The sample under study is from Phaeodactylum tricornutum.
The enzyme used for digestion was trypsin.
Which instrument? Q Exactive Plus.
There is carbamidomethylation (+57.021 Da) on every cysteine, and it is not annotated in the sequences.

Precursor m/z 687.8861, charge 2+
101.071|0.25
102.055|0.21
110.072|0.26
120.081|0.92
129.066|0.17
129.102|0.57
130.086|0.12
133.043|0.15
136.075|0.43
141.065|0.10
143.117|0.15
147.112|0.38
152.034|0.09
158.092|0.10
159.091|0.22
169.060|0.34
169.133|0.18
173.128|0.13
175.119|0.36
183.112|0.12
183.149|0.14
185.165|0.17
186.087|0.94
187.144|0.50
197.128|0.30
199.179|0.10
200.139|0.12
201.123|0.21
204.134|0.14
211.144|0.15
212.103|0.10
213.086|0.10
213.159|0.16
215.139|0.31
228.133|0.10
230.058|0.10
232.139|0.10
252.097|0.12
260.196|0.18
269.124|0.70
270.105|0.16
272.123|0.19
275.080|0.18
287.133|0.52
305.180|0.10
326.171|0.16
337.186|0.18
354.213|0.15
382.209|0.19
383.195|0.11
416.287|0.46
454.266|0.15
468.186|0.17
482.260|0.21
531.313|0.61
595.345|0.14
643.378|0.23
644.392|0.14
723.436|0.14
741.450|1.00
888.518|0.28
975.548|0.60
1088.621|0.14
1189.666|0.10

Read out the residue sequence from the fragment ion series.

Precursor m/z 687.8861 at 2+ works out to 1373.758 Da neutral mass.

With water plus a proton (19.018) as the starting point, the y ladder from the C-terminus reads:
y1 147.112: +128.094 = K
y2 260.196: +113.084 = L/I
y ion 416.287: +156.091 = a gap, perhaps R, or G + V
y ion 531.313: +115.026 = maybe D
y ion 644.392: +113.079 = L/I
y ion 741.450: +97.058 = P
y ion 888.518: +147.068 = F
y ion 975.548: +87.030 = S
y ion 1088.621: +113.073 = L/I
y ion 1189.666: +101.045 = T
Delta mass, final y ion to intact peptide (MH+): 185.10 = a gap, perhaps A + N, or G + K, or G + Q

b-ion series, N-terminus onward, starting at 1.007 (a proton):
b2 186.087: +185.080 = a gap, perhaps A + N, or G + Q
b3 287.133: +101.046 = T

These singly charged ions give only part of the sequence: <185.080>TLSFPL<115.026><156.091>LK. L is written for L/I.

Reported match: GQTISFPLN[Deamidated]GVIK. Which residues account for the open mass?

185.080: GQ, 185.080 by calculation
115.026: N[Deamidated], 115.027 by calculation
156.091: GV, 156.090 by calculation
Its calculated mass is 1373.755 Da, and the precursor gives 1373.758.

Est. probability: 99%
Assigned peaks: Imm-Q at 101.071; Imm-F at 120.081; y(1)-H2O at 129.102; y(1)-NH3 at 130.086; y(1) at 147.112; a(2) at 158.092; b(2)-NH3 at 169.060; int IS-CO at 173.128; int IS-H2O at 183.112; int PL-CO at 183.149; int VI-CO at 185.165; b(2) at 186.087; int TI-CO at 187.144; int TI-H2O at 197.128; int IS at 201.123; int PL at 211.144; int VI at 213.159; int TI at 215.139; y(2) at 260.196; b(3)-H2O at 269.124; b(3)-NH3 at 270.105; int N[Deamidated]GV at 272.123; b(3) at 287.133; int PLN[Deamidated] at 326.171; b(4)-H2O at 382.209; b(4)-NH3 at 383.195; y(4) at 416.287; int PLN[Deamidated]GV at 482.260; y(5) at 531.313; y(11)²⁺ at 595.345; y(6) at 644.392; y(7) at 741.450; y(8) at 888.518; y(9) at 975.548; y(10) at 1088.621; y(11) at 1189.666